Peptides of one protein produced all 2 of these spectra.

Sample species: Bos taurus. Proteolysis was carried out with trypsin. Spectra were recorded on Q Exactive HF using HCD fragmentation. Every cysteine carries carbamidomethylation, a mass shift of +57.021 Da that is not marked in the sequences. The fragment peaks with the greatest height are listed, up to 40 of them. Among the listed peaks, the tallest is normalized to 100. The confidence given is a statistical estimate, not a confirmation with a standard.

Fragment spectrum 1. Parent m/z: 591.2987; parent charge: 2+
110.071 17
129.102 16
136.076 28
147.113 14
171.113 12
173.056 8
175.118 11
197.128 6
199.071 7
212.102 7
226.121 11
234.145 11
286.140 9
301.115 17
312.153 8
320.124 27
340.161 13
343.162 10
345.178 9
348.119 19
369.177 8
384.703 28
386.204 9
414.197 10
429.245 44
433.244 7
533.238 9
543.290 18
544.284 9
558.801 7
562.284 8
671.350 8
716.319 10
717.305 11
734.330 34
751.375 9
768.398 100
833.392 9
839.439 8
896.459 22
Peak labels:
- y7+, 768.398
- y4+, 429.245
- y7++, 384.703
- y9+, 896.459
- y5+, 543.290
- y1-H2O+, 129.102
- y1+, 147.113
- PQN internal, 340.161
- LG internal, 171.113
- PQ internal, 226.121
- b5+, 414.197
- b4+, 343.162
- y7-NH3+, 751.375
- a5+, 386.204
- b3+, 286.140
- b2+, 173.056
- y6+, 671.350
- y8+, 839.439
- NP internal, 212.102
What it could be:
* GDLGAPQNPNAK 99%

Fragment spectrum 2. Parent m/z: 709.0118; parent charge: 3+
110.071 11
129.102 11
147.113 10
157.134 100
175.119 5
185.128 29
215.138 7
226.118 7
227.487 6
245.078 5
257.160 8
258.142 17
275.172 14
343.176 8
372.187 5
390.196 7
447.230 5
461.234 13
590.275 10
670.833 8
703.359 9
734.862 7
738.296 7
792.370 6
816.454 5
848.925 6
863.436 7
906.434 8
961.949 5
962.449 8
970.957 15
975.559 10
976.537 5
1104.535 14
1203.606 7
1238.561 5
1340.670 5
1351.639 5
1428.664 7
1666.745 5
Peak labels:
- a2+, 157.134
- b2+, 185.128
- y2-NH3+, 258.142
- y17++, 970.957
- y2+, 275.172
- y9+, 1104.535
- y4+, 461.234
- y1-H2O+, 129.102
- immonium H, 110.071
- y5+, 590.275
- y1+, 147.113
- y6+, 703.359
- y2-H2O+, 257.160
- y11++, 670.833
- y17-NH3++, 962.449
- y16++, 906.434
- y6-H2O++, 343.176
- y10+, 1203.606
- y3+, 390.196
- y13++, 734.862
- y14++, 792.370
- y15++, 848.925
- y3-H2O+, 372.187
- y11+, 1340.670
- ED internal, 245.078
- y7+, 816.454
- y17-H2O++, 961.949
What it could be:
* AIEDLDGAHVCQLLEADQK 99%

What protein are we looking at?
Integrin beta (ITGB4, E1B864).